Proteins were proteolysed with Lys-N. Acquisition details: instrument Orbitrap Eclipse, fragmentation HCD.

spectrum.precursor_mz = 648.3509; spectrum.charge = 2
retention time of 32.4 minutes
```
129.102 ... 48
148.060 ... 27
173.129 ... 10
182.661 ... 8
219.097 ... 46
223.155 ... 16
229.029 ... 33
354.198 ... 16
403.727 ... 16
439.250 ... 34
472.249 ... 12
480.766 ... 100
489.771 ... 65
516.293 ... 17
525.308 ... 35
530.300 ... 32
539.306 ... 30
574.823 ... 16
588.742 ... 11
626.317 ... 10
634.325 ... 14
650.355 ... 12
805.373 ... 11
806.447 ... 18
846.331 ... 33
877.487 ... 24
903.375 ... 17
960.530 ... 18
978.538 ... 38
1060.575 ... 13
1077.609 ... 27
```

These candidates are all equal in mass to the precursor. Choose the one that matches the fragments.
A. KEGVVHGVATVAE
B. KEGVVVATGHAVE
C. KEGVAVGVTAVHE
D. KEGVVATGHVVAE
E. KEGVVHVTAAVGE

A

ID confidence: very high
Annotation: 148.06 (y1+), 219.10 (y2+), 354.20 (b7++), 403.73 (b8++), 439.25 (b9++), 472.25 (y5-H2O+), 480.77 (b10-H2O++), 489.77 (b10++), 530.30 (b11-H2O++), 539.31 (b11++), 574.82 (b12++), 650.36 (b6+), 806.45 (b8+), 877.49 (b9+), 960.53 (b10-H2O+), 978.54 (b10+), 1060.58 (b11-NH3+), 1077.61 (b11+)